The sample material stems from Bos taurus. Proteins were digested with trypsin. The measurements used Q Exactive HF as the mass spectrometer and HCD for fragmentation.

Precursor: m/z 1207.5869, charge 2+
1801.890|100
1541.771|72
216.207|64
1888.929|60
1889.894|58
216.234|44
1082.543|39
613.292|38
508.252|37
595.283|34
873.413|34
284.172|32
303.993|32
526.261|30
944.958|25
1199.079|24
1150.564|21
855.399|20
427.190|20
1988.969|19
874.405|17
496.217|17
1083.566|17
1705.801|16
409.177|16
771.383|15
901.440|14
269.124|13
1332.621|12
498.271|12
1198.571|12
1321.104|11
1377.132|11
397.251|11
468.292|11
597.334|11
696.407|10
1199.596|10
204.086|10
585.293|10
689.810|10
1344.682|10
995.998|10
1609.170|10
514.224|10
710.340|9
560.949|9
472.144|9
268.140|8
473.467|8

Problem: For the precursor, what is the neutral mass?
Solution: 2413.159 Da, which is the difference m/z − 1.00728 multiplied by 2.

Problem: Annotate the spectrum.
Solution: 284.172: y2, 397.251: y3, 468.292: y4, 597.334: y5, 696.407: y6, 1082.543: y10, 1541.771: y14, 771.383: y14²⁺, 1801.890: y16, 901.440: y16²⁺, 944.958: y17²⁺, 1150.564: y22²⁺, 269.124: b4, 427.190: b6, 526.261: b7, 613.292: b8, 710.340: b9, 873.413: b10, 1332.621: b14, 409.177: b6-H2O, 508.252: b7-H2O, 595.283: b8-H2O, 855.399: b10-H2O, 1198.571: parent-H2O²⁺, 1199.079: parent-NH3²⁺

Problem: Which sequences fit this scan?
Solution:
  GGPGSAVSPYPTFNPSSDVEALHK (confidence 99%)